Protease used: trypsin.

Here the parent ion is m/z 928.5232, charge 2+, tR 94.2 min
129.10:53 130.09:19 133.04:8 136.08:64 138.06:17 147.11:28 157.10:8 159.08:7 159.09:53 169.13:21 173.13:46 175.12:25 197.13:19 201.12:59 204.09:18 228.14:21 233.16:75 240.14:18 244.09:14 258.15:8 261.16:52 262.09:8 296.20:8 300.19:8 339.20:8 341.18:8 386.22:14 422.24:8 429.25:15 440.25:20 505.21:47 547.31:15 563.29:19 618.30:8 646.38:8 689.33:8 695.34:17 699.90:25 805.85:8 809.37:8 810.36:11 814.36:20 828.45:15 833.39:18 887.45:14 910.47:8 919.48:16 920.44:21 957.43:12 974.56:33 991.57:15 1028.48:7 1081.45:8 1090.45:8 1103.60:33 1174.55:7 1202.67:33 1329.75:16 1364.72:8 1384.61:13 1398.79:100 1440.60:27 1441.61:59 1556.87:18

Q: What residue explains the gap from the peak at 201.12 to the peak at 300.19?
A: Difference 99.07, in line with valine (V) (residue mass 99.07).

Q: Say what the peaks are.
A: 147.11 y1 +K; 547.31 y5; 646.38 y6 +V; 974.56 y10; 1103.60 y11 +E; 1202.67 y12 +V; 1398.79 y14 +PV; 699.90 y14²⁺; 1556.87 y16 +GT; 828.45 y17²⁺ +V; 201.12 b2 +TV; 300.19 b3 +V; 129.10 y1-H2O; 130.09 y1-NH3; 258.15 y2-H2O; 339.20 b4-H2O; 440.25 b5-H2O; 173.13 a2; 296.20 internal PVV

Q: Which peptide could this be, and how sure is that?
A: TVVGTPVVEGATVVGTIEK
Chance of being right: 99%

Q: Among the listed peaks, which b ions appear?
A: b2 and b3.